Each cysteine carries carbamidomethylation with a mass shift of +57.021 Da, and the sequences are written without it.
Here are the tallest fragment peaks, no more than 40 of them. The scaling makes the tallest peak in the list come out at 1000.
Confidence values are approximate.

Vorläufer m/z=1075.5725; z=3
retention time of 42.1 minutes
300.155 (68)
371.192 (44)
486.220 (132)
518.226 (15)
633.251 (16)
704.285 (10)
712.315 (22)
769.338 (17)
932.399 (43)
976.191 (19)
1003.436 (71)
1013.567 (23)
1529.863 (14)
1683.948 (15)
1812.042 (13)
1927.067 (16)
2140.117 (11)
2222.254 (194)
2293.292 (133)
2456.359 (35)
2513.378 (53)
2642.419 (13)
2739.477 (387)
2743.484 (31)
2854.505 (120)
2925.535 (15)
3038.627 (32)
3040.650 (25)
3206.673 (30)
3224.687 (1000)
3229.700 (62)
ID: DALADPEGYAPVVDKPGPPPPQNAGAVVELLK
Probability: 0.90
Chemical formula: C146H230N36O46
Monoisotopic mass: 3223.6765 Da
Precursor error: +5.9 ppm
Cleavages seen: 14 of 31
Neutral mass: 3223.696 Da
Order not shown by the fragments: D1-A2, P11-V12, P16-G17, P18-K32
What each peak is: 3224.69 (p) | 2739.48 (y27) | 2222.25 (y22) | 2293.29 (y23) | 486.22 (b5) | 2854.51 (y28) | 1003.44 (b10) | 300.16 (b3) | 2513.38 (y25) | 371.19 (b4) | 932.40 (b9) | 2456.36 (y24) | 3038.63 (y30) | 1013.57 (y20(2+)) | 712.32 (b7) | 769.34 (b8) | 1927.07 (y19) | 2925.54 (y29) | 518.23 (PEGYA internal) | 1683.95 (y17) | 1529.86 (y15) | 2642.42 (y26) | 1812.04 (y18)

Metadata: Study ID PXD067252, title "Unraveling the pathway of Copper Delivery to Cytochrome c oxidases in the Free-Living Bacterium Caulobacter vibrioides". Taxonomy: Caulobacter vibrioides NA1000. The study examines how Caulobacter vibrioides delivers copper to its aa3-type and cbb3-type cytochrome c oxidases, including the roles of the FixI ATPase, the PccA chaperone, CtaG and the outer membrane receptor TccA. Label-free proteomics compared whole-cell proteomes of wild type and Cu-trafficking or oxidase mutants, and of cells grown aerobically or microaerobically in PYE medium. The sample: strain: NA1000; material: whole cells. The protein sample was treated with trypsin for digestion. The measurements were made on timsTOF Pro.